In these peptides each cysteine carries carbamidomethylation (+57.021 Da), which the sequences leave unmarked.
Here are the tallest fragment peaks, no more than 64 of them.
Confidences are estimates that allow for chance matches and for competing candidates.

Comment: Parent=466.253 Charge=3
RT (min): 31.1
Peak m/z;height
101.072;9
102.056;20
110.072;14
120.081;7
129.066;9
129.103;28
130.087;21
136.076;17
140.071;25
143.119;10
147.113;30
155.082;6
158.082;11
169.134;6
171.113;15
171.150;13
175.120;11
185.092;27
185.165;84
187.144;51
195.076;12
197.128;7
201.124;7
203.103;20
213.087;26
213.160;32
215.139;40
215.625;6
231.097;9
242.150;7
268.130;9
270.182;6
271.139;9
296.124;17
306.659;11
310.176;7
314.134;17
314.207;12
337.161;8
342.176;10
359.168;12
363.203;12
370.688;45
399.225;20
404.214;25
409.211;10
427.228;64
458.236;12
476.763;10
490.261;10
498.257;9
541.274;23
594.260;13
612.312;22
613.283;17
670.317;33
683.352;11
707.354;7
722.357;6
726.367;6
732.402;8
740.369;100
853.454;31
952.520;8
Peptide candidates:
1) ETTLVIGAAHGAEK, probability 99%
Mods: none
Matched intensity: 71%
Cleavages seen: 9 of 13
Organism: Paracoccus denitrificans
Measured neutral mass: 1395.737 Da
Stretches of unproven order: E1-T2, T3-L4, G11-E13
Matched peaks:
ion	m/z
y1	147.113
y4	404.214
y5	541.274
y5^2	271.139
y6	612.312
y6^2	306.659
y7	683.352
y7^2	342.176
y8	740.369
y8^2	370.688
y9	853.454
y9^2	427.228
y10	952.520
y10^2	476.763
b2	231.097
y1-H2O	129.103
y1-NH3	130.087
y8-H2O	722.357
b2-H2O	213.087
b3-H2O	314.134
a1	102.056
a2	203.103
internal GA-CO	101.072
internal GA	129.066
internal IG-CO	143.119
internal IG	171.113
internal LV-CO	185.165
internal TL-CO	187.144
internal TL-H2O	197.128
internal LV	213.160
internal TL	215.139
internal IGA	242.150
internal VIG	270.182
internal TLV	314.207
internal GAAH	337.161
imm. H	110.072
Likely also present: SDRVPDIDSTYK (3+, m/z 465.90): y2 310.176, b3 359.168, b4 458.236, y4 498.257, y5 613.283, b6 670.317, y6 726.367

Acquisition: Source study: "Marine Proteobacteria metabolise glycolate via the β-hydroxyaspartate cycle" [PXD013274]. The sample was taken from Paracoccus denitrificans PD1222. Sample conditions: strain: PD1222; material: cells; time: mid-exponential phase; extract: SDS lysate, tryptic peptides (SP3). The sample was digested using trypsin. The mass spectrometer used for acquisition was Q Exactive.